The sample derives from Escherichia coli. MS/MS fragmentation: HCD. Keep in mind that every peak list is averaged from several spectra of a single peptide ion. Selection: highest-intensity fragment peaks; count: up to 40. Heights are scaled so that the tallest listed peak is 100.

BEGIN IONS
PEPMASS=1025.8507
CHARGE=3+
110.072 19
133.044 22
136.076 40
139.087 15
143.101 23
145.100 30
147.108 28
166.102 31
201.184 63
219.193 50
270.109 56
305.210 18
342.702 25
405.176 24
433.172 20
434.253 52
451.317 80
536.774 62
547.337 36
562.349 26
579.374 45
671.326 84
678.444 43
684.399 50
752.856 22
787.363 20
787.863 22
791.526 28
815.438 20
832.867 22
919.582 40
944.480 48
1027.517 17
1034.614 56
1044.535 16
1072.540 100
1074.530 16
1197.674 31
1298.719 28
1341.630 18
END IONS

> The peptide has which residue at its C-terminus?
Lysine, symbol K.

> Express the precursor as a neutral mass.
3074.530 Da; that is (m/z − 1.00728) times 3.

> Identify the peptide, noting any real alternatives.
  (+304.21)-ELHMEQPGDYC(+57.02)ITYN(+0.98)GALVQK(+304.21), probability 99%

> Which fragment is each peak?
- imm. H, 110.07
- imm. C(cam), 133.04
- imm. Y, 136.08
- internal-PGD, 270.11
- intact tag, 305.21
- b3++, 342.70
- internal-PGDY, 433.17
- b1, 434.25
- y1, 451.32
- b6++, 536.77
- b2, 547.34
- y2-NH3, 562.35
- y2, 579.37
- b9++, 671.33
- y3, 678.44
- b3, 684.40
- b10++, 752.86
- y4, 791.53
- b4, 815.44
- b11++, 832.87
- y6, 919.58
- b5, 944.48
- y7, 1034.61
- a6, 1044.54
- b6, 1072.54
- y8, 1197.67
- y9, 1298.72
- b9, 1341.63

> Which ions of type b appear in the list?
b1, b2, b3, b4, b5, b6, b9, b10 and b11.